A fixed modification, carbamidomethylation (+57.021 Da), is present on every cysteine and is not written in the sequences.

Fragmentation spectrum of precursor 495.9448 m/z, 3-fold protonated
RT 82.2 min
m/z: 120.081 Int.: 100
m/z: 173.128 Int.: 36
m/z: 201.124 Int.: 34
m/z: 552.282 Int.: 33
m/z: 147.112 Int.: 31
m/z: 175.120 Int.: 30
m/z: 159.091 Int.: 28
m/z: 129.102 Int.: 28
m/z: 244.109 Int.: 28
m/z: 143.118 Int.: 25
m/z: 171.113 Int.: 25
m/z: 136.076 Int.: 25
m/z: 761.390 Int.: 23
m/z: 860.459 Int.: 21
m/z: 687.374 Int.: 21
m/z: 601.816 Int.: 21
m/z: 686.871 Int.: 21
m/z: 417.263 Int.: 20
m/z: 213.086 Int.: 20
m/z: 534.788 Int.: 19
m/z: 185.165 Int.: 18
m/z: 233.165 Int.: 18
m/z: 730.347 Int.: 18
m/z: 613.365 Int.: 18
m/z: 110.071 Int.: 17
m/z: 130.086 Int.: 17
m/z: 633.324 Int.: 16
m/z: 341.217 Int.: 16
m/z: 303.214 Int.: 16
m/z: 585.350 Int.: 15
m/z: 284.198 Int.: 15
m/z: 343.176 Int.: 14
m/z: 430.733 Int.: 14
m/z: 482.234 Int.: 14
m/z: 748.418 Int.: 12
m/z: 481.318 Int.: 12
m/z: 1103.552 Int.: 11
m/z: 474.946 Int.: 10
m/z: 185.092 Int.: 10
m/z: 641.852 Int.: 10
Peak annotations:
147.112 → y1
633.324 → y5
860.459 → y7
430.733 → y7++
686.871 → y11++
341.217 → b3
129.102 → y1-H2O
130.086 → y1-NH3
159.091 → Imm-W
687.374 → y11++ isotope
Putative IDs:
1. LLNVWQVRSENK: high, 90%
Monoisotopic mass: 1484.8100 Da
Precursor error: +1.8 ppm
Backbone bonds with an ion: 5 of 11
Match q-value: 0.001
Taxon: Mus musculus
Stretches of unproven order: L2-N3, V4-W5, Q6-V7, R8-N11

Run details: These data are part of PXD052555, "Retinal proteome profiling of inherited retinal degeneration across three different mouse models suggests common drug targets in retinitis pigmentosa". Origin (species): Mus musculus. Sample details: material: retina; genotype: wild type; health: healthy; time: postnatal day 38; setting: dark rearing to postnatal day 28, then cyclic light rearing for 9 days; sex: female. The peptides come from proteins digested with trypsin. MS instrument: Q Exactive | fragmentation: HCD.